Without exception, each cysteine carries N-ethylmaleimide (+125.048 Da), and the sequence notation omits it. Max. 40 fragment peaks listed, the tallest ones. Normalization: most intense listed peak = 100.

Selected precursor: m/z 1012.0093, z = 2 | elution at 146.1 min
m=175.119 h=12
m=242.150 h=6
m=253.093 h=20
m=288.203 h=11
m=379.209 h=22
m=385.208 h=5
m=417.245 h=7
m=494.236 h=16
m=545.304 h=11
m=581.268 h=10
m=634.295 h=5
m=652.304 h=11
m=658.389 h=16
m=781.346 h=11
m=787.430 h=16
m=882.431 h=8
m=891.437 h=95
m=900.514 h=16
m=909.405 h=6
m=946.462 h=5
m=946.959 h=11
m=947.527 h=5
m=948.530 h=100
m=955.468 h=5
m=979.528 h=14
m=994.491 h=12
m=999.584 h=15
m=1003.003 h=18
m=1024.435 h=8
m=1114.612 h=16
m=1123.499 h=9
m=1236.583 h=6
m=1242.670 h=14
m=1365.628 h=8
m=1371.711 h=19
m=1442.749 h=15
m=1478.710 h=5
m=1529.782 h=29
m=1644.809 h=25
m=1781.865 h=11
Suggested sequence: LQHDSAEQDVLELQELR (prob. 99%)
Mods: none; Monoisotopic mass: 2022.0018 Da; Error: +1.1 ppm; Protein match: Protein lava lamp (lva, Q8MSS1); Position in protein: 1633-1649; Observed mass: 2022.004 Da
Peaks accounted for: y15 2+ (891.437), y13 (1529.782), y14 (1644.809), b3 (379.209), internal HD (253.093), y11 (1371.711), prec-H2O 2+ (1003.003), y6 (787.430), y5 (658.389), b4 (494.236), y7 (900.514), y9 (1114.612), y12 (1442.749), y8 (999.584), y10 (1242.670), y1 (175.119), b7 (781.346), y16-NH3 2+ (946.959), y2 (288.203), y4 (545.304), y15 (1781.865), b6 (652.304), b5 (581.268), b10 (1123.499), b9 (1024.435), b12 (1365.628), y15-H2O 2+ (882.431), y3 (417.245), b11 (1236.583), b8 (909.405), b2 (242.150), y16-H2O 2+ (946.462), b6-H2O (634.295), b13 (1478.710), y16 2+ (955.468)

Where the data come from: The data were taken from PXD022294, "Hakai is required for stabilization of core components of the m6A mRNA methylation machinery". The specimen is from Drosophila melanogaster. Sample details: strain: S2R+; material: cells; genotype: control knockdown (lacZ dsRNA). Proteins were cut into peptides with trypsin. The measurements used Q Exactive Plus as the mass spectrometer and HCD for fragmentation.